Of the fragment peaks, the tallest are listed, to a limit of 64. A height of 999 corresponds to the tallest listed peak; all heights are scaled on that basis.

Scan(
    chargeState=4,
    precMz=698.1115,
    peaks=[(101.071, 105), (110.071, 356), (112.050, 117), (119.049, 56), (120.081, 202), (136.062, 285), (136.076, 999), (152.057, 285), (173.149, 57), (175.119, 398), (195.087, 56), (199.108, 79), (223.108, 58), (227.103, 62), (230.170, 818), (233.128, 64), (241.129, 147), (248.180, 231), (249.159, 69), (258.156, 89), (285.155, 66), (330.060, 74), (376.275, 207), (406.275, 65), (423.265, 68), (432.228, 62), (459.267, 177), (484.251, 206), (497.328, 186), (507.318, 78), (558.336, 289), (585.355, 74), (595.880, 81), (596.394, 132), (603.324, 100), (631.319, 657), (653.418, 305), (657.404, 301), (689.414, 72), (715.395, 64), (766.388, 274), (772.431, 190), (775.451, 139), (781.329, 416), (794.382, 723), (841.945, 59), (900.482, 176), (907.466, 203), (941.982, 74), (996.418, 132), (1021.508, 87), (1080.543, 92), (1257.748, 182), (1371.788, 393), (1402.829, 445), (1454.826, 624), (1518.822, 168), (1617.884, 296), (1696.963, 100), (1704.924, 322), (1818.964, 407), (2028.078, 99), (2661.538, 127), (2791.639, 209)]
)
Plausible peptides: {"TRPEFYLNSYM[Oxidation]NK[TMT6plex]QDVVNAVR": "99%"}
Mass error: -0.0 ppm
Explained intensity: 65%
Backbone bonds with an ion: 15 of 20
Source protein: Collagen alpha-3(VI) chain (COL6A3, P12111)
Species: Homo sapiens
Order not fixed by the main ion series: T1-R2, P3-E4, S9-Y10, N18-V20
Peak identities: 175.119 -> y1 | 459.267 -> y4 | 558.336 -> y5 | 657.404 -> y6 | 772.431 -> y7 | 900.482 -> y8 | 1257.748 -> y9 | 1371.788 -> y10 | 1518.822 -> y11 | 941.982 -> y14++ | 258.156 -> b2 | 484.251 -> b4 | 631.319 -> b5 | 794.382 -> b6 | 907.466 -> b7 | 1021.508 -> b8 | 1454.826 -> y11-CH4SO | 1617.884 -> y12-CH4SO | 1704.924 -> y13-CH4SO | 1818.964 -> y14-CH4SO | 241.129 -> b2-NH3 | 603.324 -> a5 | 766.388 -> a6 | 199.108 -> int(PE-CO) | 227.103 -> int(PE) | 285.155 -> int(VNA) | 715.395 -> int(NK[TMT6plex]QD) | 101.071 -> immonium Q | 120.081 -> immonium F | 136.076 -> immonium Y | 230.170 -> whole tag

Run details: The biological source of the sample is Homo sapiens. Sample conditions: material: esophageal biopsy; multiplexed: Barrett's esophagus, paired adjacent normal and non-Barrett's control biopsies. Cleavage enzyme: trypsin. Mass spectrometer: Q Exactive HF-X. The software merged each recognised isotope cluster into one peak at charge 1.